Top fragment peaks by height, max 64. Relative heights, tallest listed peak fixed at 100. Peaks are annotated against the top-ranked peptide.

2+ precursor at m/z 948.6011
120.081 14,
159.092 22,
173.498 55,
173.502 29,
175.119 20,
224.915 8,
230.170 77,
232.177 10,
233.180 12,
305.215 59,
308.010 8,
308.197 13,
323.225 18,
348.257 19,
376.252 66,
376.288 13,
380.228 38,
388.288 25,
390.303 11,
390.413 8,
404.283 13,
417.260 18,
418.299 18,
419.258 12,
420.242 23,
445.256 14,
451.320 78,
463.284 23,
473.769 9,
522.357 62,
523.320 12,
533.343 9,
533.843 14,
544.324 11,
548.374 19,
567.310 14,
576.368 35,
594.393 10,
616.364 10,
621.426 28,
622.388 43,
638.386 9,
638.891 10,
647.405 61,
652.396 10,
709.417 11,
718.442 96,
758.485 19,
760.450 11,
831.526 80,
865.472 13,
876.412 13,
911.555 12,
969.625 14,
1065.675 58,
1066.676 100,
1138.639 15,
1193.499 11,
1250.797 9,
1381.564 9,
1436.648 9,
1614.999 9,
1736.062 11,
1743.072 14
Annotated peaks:
mz,ion
451.320,y1 +K(+304.21)
522.357,y2 +A
621.426,y3 +V
758.485,y4 +H
1065.675,y7 +PPL
533.343,y7(2+)
376.252,b1 +(+304.21)-A
463.284,b2 +S
576.368,b3 +L
647.405,b4 +A
718.442,b5 +A
831.526,b6 +L
638.386,b10(2+)
348.257,a1
548.374,a3
308.197,int. LPP
445.256,int. PPLH
544.324,int. PPLHV
305.215,intact tag
638.891,b10(2+)+i
ID: (+304.21)-ASLAALPPLHVAK(+304.21) (0.99)
Modified residues: a TMTpro tag on the N-terminus and a TMTpro tag on K13; Calculated mass: 1895.1853 Da; Share of listed intensity explained: 48%; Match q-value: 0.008; Observed mass: 1895.188 Da; Order not shown by the fragments: P7-L9

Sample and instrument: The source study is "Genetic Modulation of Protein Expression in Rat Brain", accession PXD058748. Organism: Rattus norvegicus. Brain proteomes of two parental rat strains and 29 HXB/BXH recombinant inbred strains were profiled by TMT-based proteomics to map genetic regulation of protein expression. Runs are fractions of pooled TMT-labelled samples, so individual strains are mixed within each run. Experimental condition: material: whole brain. Digestion of the proteins employed trypsin. For these measurements the instrument was Orbitrap Fusion and fragmentation was done by HCD.